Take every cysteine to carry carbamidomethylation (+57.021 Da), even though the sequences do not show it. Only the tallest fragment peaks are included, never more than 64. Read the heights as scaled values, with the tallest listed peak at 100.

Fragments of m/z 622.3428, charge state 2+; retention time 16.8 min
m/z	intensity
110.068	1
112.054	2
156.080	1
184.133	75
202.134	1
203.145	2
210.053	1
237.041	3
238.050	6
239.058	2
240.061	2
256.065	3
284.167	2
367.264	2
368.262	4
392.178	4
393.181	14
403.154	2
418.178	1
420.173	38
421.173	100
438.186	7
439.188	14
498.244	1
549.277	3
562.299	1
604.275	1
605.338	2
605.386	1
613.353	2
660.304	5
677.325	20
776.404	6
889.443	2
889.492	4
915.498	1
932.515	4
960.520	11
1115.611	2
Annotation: y2 +HK 284.167, b4 562.299, b5 +D 677.325, b6 +V 776.404, b7 +I 889.492, b8 +A 960.520, b5-17 660.304
Assignment: RYLEDVIAHK
Estimated confidence: 0.90
Molecular formula: C56H90N16O16
Matched intensity: 14%
Precursor neutral mass: 1242.671 Da
Residues whose order the peaks leave open: R1-E4, H9-K10

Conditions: The sample derives from Arabidopsis thaliana. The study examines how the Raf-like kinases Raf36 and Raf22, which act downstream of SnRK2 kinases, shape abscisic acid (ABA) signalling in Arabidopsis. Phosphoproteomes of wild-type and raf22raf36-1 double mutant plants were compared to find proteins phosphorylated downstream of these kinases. Phosphopeptide-enriched protein digests from Arabidopsis plants analysed by LC-MS/MS on a TripleTOF 5600. Proteins were proteolysed with trypsin. The instrument in this experiment was TripleTOF 5600.